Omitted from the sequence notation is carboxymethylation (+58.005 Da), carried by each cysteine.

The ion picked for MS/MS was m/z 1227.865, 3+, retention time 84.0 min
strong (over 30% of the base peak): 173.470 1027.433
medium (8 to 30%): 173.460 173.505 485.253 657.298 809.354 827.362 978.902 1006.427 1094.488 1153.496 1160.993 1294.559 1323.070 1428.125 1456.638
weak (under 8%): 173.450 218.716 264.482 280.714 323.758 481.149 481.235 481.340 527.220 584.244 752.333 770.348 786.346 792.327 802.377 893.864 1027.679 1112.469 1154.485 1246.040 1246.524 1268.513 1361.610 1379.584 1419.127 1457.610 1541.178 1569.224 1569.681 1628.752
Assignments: 485.253: y3 +FYR; 657.298: y5 +GD; 786.346: y6 +E; 1006.427: y8 +GY; 1153.496: y9 +F; 1268.513: y10 +D; 893.864: y16++; 978.902: y18++ +P[Oxidation]G; 1027.433: y19++ +P; 1112.469: y21++ +P[Oxidation]G; 1160.993: y22++ +P; 1246.040: y24++ +P[Oxidation]G; 1294.559: y25++ +P; 1323.070: y26++ +G; 1379.584: y27++ +P[Oxidation]; 1428.125: y28++ +P; 1456.638: y29++ +G; 770.348: b9; 827.362: b10 +G; 1094.488: b13 +PP[Oxidation]G; 1361.610: b16 +PP[Oxidation]G; 1628.752: b19 +PP[Oxidation]G; 1419.127: y28-H2O++; 527.220: b6-H2O; 584.244: b7-H2O; 752.333: b9-H2O; 809.354: b10-H2O
Putative peptide: GSQGSQGPAGPP[Oxidation]GPP[Oxidation]GPP[Oxidation]GPP[Oxidation]GPSGGGYDFGYEGDFYR [35%]
Observed mass: 3680.573 Da

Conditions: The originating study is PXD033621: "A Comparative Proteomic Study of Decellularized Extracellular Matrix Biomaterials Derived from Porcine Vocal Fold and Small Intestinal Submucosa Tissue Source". The sample analysed here came from Sus scrofa. Recorded for this sample: material: vocal fold; treatment: native (not decellularized). Protease used: trypsin. The experiment used Orbitrap Fusion as its mass spectrometer.